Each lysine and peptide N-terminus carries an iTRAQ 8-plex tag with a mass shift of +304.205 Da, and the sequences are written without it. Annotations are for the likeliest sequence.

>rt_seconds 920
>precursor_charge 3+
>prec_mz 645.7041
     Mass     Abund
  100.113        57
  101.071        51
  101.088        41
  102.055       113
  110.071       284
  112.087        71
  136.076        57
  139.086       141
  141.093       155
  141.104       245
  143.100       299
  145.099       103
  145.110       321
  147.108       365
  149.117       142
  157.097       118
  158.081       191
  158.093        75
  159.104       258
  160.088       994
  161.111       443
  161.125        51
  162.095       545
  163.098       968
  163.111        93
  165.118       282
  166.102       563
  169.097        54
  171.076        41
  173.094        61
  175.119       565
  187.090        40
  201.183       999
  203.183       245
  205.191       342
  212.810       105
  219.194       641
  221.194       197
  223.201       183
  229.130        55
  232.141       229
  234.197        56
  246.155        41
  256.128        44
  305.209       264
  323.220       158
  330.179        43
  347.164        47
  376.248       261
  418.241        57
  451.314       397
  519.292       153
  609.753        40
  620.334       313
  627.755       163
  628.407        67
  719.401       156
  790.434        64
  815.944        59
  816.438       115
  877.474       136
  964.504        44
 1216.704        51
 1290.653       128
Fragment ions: imm R-NH3 (112.087), y1-NH3 (158.093), y1 (175.119), y2-NH3 (229.130), y2 (246.155), intact tag (305.209), b3^2 (323.220), y3-NH3 (330.179), b1 (376.248), y4 (418.241), y5 (519.292), y6 (620.334), b3-NH3 (628.407), y7 (719.401), y8 (790.434), y9 (877.474), y10 (964.504), b10 (1216.704), y14 (1290.653)
Best hit: ALRPASASSAVTTATAR
P(correct): 99%
Molecular formula: C74[13C]7H143N26[15N]O27; Theoretical neutral mass: 1934.0852 Da; Share of listed intensity explained: 20%; Bonds covered: 11 of 16; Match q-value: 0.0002; Protein match: Wiskott-Aldrich syndrome protein family member (A0A3Q1G7B8); Position in protein: 275-291; Protein's organism: Acanthochromis polyacanthus; Measured neutral mass: 1934.090 Da

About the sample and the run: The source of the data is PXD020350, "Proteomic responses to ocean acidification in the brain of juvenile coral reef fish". Derived from Acanthochromis polyacanthus. Recorded for this sample: material: whole brain; time: juvenile, 5 weeks old; extract: protein, tryptic peptides, SCX fractionated; mixed channels: control and elevated CO2 (short-term, long-term, inter-generational) for sensitive and tolerant parental phenotypes. Proteins were proteolysed with trypsin. For these measurements the instrument was Q Exactive HF.